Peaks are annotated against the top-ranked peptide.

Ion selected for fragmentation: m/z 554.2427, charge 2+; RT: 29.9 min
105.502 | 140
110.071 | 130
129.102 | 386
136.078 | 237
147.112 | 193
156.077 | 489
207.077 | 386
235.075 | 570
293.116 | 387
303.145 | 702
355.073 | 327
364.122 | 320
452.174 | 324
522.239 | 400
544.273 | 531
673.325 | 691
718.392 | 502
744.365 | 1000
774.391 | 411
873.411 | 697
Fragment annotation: 156.08 [y1 +H], 303.15 [y2 +F], 673.33 [y5 +ELQ], 744.37 [y6 +A], 873.41 [y7 +E], 235.08 [b2 +M(+15.99)S], 364.12 [b3 +E], 207.08 [a2], 110.07 [immonium H]
Interpretation: M(+15.99)SEAELQFH
Confidence in the match: 99%
Modified residues: oxidation on M1
Molecular formula: C47H70N12O17S
Theoretical neutral mass: 1106.4703 Da
Precursor mass error: +0.5 ppm
Explained intensity: 56%
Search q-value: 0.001
Peptide ends: one end was not made by the enzyme
Residues the ladder does not order: M1-S2, E5-Q7

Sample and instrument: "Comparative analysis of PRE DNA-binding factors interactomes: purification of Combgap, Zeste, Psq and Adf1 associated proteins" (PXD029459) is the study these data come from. Organism: Drosophila melanogaster. Sample conditions: strain: S2 cells; material: nuclear extract; extract: immunoprecipitation eluate. Protein digestion was performed with trypsin. Acquisition instrument: Orbitrap Fusion Lumos.